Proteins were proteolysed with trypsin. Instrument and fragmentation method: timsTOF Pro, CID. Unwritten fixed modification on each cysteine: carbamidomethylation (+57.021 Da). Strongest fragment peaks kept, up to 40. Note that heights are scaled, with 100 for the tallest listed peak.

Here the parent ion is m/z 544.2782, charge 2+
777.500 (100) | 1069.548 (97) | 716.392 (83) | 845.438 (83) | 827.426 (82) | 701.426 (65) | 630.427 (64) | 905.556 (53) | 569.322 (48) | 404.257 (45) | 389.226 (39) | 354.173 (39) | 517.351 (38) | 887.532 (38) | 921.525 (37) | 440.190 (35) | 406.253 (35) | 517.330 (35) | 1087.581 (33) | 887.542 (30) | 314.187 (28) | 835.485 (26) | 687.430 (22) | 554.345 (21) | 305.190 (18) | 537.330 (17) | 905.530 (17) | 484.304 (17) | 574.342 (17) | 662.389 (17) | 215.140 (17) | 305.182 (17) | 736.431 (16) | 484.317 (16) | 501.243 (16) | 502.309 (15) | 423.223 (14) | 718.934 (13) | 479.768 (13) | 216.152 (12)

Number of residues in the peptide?
8 residues.

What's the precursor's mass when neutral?
Subtract 1.00728 from the m/z and multiply the result by 2: 1086.542 Da.

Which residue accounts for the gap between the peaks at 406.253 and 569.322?
For a gap of 163.069, the match is tyrosine (Y), with residue mass 163.063.

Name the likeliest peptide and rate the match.
ELEFYMKK (secure)

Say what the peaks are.
716.392 is y5, 845.438 is y6, 827.426 is y6-H2O, 569.322 is y4, 389.226 is y3-NH3, 354.173 is b3-H2O, 440.190 is int(EFY), 406.253 is y3, 215.140 is a2, 501.243 is b4-H2O, 423.223 is y6^2, 479.768 is y7^2

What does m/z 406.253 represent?
mz=406.253; ion=y3; description=the last 3 residues (MKK), charge 1+

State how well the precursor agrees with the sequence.
By calculation the m/z is 544.2783, which means an error of -0.1 ppm.

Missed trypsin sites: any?
1, after K7.